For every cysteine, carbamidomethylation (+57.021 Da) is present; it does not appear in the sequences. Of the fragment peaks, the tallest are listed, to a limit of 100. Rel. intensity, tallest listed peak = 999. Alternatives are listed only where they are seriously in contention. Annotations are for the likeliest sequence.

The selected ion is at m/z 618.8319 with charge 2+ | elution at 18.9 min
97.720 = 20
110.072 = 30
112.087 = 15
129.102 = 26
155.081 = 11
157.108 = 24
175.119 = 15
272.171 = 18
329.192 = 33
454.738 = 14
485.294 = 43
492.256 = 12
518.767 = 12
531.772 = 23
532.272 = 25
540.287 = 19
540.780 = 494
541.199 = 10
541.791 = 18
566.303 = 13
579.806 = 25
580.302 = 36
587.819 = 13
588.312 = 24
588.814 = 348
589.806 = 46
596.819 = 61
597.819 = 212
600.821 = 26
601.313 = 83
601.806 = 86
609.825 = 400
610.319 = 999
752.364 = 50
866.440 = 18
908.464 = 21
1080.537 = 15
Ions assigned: R-17 immonium 112.09, b2 155.08, y1-18 157.11, y1 175.12, y2 272.17, y3 329.19, b9(2+) 454.74, y4 485.29, b11(2+) 531.77, b11(2+) iso1 532.27, y10(2+) 541.79, b6 566.30, p-18(2+) 609.83, p-17(2+) 610.32, b8 752.36, b9 908.46
Interpretation: GPTGPRGERGPR
How sure: 0.99
Mods: none
Calculated monoisotopic mass: 1235.6483 Da
Precursor error: +0.8 ppm
Bonds covered: 6 of 11
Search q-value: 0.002
From protein: Collagen alpha-1(V) chain (COL5A1, P20908)
Species: Homo sapiens
Neutral mass: 1235.649 Da
Order not shown by the fragments: G1-P2, T3-R6, G7-E8

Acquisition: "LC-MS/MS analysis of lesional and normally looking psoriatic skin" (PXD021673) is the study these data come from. organism=Homo sapiens. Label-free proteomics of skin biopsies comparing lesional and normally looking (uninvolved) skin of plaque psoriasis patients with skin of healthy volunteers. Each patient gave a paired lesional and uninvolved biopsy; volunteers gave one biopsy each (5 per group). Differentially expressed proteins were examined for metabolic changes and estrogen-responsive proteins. Recorded for this sample: material: healthy skin; clinical group: healthy volunteer. The proteins were cleaved with trypsin. The measurements used Q Exactive as the mass spectrometer and HCD for fragmentation.